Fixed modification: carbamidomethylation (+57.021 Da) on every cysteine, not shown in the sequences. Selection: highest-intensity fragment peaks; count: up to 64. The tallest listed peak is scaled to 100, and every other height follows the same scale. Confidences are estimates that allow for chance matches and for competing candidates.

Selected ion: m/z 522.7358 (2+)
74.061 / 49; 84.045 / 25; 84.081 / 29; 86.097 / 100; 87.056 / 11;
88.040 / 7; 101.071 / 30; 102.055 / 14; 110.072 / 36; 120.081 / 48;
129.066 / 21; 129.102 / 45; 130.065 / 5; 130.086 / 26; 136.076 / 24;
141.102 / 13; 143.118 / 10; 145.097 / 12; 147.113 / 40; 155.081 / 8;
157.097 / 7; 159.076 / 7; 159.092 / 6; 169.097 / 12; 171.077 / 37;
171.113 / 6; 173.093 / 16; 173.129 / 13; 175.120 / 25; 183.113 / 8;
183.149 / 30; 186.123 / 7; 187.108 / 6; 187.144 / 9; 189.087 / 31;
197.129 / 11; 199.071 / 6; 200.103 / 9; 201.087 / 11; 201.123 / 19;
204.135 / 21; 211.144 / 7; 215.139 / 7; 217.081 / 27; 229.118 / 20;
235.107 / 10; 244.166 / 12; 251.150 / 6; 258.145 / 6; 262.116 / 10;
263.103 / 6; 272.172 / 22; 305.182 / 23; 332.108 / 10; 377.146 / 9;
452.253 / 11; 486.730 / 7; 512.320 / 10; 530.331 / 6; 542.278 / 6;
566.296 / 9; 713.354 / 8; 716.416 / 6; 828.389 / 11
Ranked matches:
1. TDDFNFTGK 0.99
PTMs: none | Formula: C46H65N11O17 | Theoretical neutral mass: 1043.4560 Da | Precursor error: +1.0 ppm | Intensity explained: 39% | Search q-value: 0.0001 | Source protein: Hypoxia up-regulated protein 1 (CELE_T24H7.2, Q22758) | Observed mass: 1043.457 Da
Assigned peaks:
ion	m/z
a1	74.061
imm(F)	120.081
y1-18	129.102
y1	147.113
a2	189.087
imm(K-17)	84.081
b2	217.081
y1-17	130.086
y3	305.182
y2	204.135
imm(N)	87.056
y7	828.389
y4	452.253
b3	332.108
y5	566.296
int DFN	377.146
y6	713.354
y2-18	186.123
imm(D)	88.040
y2-17	187.108
b2-18	199.071

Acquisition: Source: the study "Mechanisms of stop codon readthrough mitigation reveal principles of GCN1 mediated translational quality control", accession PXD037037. The study's record names Caenorhabditis elegans and Homo sapiens. Peptides were produced with trypsin as the protease. How were the spectra acquired? On Q Exactive HF, using HCD.